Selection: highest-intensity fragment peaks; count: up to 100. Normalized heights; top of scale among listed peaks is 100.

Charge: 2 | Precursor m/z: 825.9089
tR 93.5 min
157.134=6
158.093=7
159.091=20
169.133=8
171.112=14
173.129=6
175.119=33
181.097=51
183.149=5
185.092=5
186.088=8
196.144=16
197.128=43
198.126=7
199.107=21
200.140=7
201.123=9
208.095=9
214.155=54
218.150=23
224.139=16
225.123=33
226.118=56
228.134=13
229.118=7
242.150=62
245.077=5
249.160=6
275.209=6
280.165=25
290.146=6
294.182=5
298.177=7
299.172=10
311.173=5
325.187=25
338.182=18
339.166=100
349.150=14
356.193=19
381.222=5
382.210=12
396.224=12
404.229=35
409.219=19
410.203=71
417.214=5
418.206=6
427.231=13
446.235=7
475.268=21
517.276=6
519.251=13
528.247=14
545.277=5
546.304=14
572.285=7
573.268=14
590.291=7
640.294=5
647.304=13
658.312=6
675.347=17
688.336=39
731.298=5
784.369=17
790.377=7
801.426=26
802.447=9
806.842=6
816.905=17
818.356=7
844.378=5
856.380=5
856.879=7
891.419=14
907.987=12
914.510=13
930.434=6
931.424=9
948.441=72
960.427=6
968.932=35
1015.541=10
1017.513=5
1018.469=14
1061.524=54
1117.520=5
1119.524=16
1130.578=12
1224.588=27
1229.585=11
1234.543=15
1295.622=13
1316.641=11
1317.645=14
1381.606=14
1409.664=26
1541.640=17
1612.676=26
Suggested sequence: QLNAYLGTDEAAWAK
Confidence: very strong, 99%
Close rivals: none
Theoretical neutral mass: 1649.8049 Da | Precursor mass error: -1.0 ppm | Backbone bonds with an ion: 12 of 14 | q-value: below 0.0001 | Source protein: S-formylglutathione hydrolase (SPO3829, Q5LLU2) | Position in protein: 185-199 | Taxon: Ruegeria pomeroyi | Measured neutral mass: 1649.803 Da | Order not fixed by the main ion series: Q1-L2, A14-K15
Labelled peaks:
339.17  b3-NH3
948.44  y9
410.20  b4-NH3
242.15  b2
1061.52  y10
214.16  a2
404.23  y3
225.12  b2-NH3
1224.59  y11
1409.66  y13
218.15  y2
475.27  y4
159.09  imm(W)
356.19  b3
409.22  b4-H2O
338.18  b3-H2O
675.35  y6
816.91  p-H2O++
224.14  b2-H2O
546.30  y5
349.15  int NAY
891.42  y8
171.11  int LG
573.27  b5-NH3
427.23  b4
1295.62  y12
228.13  int LN
1229.59  b12-H2O
299.17  int LNA
201.12  y2-NH3
931.42  y9-NH3
186.09  int NA
572.29  b5-H2O
590.29  b5
200.14  y2-H2O
790.38  y7
158.09  int NA-CO
930.43  y9-H2O
658.31  y6-NH3
245.08  int DE

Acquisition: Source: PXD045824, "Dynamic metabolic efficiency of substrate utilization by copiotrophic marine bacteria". Species in the dataset: Alteromonas macleodii and Ruegeria pomeroyi DSS-3. Conditions of this sample: strain: DSS-3; material: cells; medium: acetate. Protease for the digest: trypsin. Data were collected on Orbitrap Fusion.